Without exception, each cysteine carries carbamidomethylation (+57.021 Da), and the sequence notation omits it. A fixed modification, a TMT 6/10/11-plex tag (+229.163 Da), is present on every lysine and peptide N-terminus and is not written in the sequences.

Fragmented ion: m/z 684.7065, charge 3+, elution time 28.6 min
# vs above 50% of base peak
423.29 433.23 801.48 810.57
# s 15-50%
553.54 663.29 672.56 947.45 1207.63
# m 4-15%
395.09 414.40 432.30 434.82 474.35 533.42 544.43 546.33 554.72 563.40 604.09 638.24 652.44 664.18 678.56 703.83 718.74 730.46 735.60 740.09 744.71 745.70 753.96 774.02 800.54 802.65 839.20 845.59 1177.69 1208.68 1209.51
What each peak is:
y2 +GK 433.23
y3 +L 546.33
y6 +PTT 845.59
y6²⁺ 423.29
y8²⁺ +PY 553.54
b3 +EGF 563.40
b7 947.45
b7²⁺ 474.35
b9 +PY 1207.63
b9²⁺ 604.09
b12²⁺ +PTT 753.96
b13²⁺ +L 810.57
y5-H2O 730.46
y8-H2O²⁺ 544.43
b13-H2O²⁺ 801.48
b14²⁺ or y14-NH3²⁺ 839.20
b9 13C 1208.68
ID: EGFPTDAPYPTTLGK [strong]
Monoisotopic mass: 2051.0981 Da; Intensity explained: 70%; Bonds covered: 5 of 14; Species: Homo sapiens; Observed mass: 2051.098 Da; Residues whose order the peaks leave open: E1-F3, P4-A7, P8-Y9, P10-T12, G14-K15

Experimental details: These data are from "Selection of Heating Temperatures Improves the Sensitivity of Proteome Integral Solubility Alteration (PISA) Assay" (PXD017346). Taxonomy: Homo sapiens. Experimental condition: material: cell line lysate. Enzyme: trypsin. Acquisition details: instrument Orbitrap Fusion, fragmentation CID. Fragment masses are of low resolution, good to about 0.5 m/z.